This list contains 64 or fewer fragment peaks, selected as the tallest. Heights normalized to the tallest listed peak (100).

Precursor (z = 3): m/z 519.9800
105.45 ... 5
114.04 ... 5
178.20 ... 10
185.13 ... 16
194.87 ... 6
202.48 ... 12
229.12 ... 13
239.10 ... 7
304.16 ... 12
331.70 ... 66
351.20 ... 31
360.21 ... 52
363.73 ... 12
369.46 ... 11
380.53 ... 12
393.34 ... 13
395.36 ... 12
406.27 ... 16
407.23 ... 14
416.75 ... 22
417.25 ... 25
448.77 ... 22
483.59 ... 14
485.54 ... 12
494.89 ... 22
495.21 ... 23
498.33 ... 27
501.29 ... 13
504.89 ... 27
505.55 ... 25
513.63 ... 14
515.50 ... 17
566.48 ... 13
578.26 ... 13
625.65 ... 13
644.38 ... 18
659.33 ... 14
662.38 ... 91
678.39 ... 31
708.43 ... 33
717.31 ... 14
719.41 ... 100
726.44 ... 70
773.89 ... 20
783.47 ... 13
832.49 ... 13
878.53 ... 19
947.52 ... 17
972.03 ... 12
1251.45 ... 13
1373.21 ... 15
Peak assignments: 185.13 (b2+); 229.12 (internal-LD); 331.70 (y6++); 351.20 (y7-H2O++); 360.21 (y7++); 416.75 (y8++); 498.33 (b5+); 644.38 (y6-H2O+); 662.38 (y6+); 708.43 (b7-H2O+); 719.41 (y7+); 726.44 (b7+); 832.49 (y8+); 878.53 (b9-H2O+); 947.52 (y9+)
Candidate: LAVTILDIGPGTLFK
Confidence: 0.90
Theoretical neutral mass: 1556.9178 Da | Precursor error: +0.3 ppm | Bonds covered: 6 of 14 | Observed mass: 1556.918 Da | Order taken from the database: L1-A2, V3-I5, P10-K15

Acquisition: Sample details: run type: standard. Fragmentation by HCD. No biological sample was used; the peptides were synthesised.